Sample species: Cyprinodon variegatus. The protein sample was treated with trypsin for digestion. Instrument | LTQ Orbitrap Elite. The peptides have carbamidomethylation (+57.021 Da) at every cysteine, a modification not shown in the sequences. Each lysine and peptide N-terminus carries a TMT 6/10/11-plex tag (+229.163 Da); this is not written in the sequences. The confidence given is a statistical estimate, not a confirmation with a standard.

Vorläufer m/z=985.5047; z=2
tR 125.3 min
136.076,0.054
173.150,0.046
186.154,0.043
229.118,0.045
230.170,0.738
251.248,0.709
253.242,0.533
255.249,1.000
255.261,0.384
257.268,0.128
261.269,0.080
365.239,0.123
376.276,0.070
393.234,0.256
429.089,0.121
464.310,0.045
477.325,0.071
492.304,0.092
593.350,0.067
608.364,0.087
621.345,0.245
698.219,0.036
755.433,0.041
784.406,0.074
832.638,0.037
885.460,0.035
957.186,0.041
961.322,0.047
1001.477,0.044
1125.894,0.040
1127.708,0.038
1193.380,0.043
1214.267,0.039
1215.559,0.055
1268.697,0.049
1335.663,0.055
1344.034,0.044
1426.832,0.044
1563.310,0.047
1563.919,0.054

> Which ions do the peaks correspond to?
- y1 +K, 376.276
- y2 +T, 477.325
- y3 +M, 608.364
- y4 +F, 755.433
- b1 +Y, 393.234
- b2 +V, 492.304
- b3 +E, 621.345
- b4 +Y, 784.406
- b5 +T, 885.460
- a1, 365.239
- a2, 464.310
- a3, 593.350
- Imm-Y, 136.076
- intact tag, 230.170

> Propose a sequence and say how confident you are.
YVEYTDNTFMTK
Confidence in the match: near certain
Other contenders: none close

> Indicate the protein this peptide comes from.
ferroxidase (A0A3Q2CWC1), residues 416 to 427.

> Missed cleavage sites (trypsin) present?
No missed sites.

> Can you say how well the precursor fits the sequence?
Since the calculated m/z is 985.5027, the error works out to +2.0 ppm.

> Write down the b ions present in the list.
b1, b2, b3, b4 and b5.